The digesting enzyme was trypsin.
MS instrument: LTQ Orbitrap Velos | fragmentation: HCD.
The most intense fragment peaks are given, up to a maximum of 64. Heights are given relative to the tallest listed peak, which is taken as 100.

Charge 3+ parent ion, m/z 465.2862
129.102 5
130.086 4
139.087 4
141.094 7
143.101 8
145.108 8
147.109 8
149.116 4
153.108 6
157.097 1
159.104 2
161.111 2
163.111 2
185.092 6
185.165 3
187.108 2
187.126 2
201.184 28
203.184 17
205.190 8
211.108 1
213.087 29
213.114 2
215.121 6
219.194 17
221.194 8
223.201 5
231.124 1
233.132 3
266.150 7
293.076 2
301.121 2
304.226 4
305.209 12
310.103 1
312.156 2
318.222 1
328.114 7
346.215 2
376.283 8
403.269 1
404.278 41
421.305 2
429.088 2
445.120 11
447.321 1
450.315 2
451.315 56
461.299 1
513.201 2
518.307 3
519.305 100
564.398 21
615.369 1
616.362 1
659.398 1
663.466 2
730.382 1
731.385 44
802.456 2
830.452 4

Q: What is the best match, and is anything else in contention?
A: (+304.21)-VDPDVLK(+304.21), probability 0.99

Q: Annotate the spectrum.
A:
451.315 → y1
564.398 → y2
663.466 → y3
404.278 → b1
519.305 → b2
616.362 → b3
731.385 → b4
830.452 → b5
376.283 → a1
802.456 → a5
185.092 → internal-DP-28
213.087 → internal-DP
312.156 → internal-PDV
328.114 → internal-DPD
305.209 → whole tag

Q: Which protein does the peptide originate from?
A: Protein BTG3 (Btg3, O88677, Rattus norvegicus), residues 68 to 74.